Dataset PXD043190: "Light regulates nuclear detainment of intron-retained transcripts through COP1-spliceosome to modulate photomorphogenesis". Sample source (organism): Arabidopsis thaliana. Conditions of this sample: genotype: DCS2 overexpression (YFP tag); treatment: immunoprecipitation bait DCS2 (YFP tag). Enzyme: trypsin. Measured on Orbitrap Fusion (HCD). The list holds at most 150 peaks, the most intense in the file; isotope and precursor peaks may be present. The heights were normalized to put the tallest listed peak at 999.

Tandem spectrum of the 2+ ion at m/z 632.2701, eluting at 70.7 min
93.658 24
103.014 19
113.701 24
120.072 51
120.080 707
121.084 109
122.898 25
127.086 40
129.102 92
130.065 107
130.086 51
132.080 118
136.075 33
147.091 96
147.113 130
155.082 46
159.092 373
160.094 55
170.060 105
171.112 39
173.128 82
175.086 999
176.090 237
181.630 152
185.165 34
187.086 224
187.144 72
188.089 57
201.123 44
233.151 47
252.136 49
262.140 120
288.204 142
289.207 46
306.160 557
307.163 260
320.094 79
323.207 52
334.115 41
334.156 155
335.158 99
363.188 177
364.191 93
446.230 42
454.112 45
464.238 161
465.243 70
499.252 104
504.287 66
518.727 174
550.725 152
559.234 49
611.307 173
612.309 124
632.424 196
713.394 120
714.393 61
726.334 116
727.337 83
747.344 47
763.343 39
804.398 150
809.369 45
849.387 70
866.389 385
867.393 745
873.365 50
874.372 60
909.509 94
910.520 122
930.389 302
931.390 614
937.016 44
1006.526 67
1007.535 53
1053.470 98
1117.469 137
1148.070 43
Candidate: FWGM(ox)DFTTDK
Match probability: 99%
PTMs: oxidation on M4
Calculated mass: 1262.5278 Da
Precursor error: -1.7 ppm
Intensity explained: 39%
Cleavages seen: 8 of 9
Measured neutral mass: 1262.526 Da
Specificity: one end was not made by the enzyme
Fragment annotation:
imm. F	120.080
imm. F M+1	121.084
y1-H2O	129.102
y1-NH3	130.086
y1	147.113
imm. W	159.092
imm. W M+1	160.094
y2	262.140
y5^2	306.160
internal GM(ox)D	320.094
b2	334.156
y3	363.188
y3 M+1	364.191
y4-H2O	446.230
y4	464.238
y4 M+1	465.243
y5	611.307
y5 M+1	612.309
y6	726.334
y6 M+1	727.337
y7-CH4SO	809.369
y8-CH4SO	866.389
y7	873.365
y8	930.389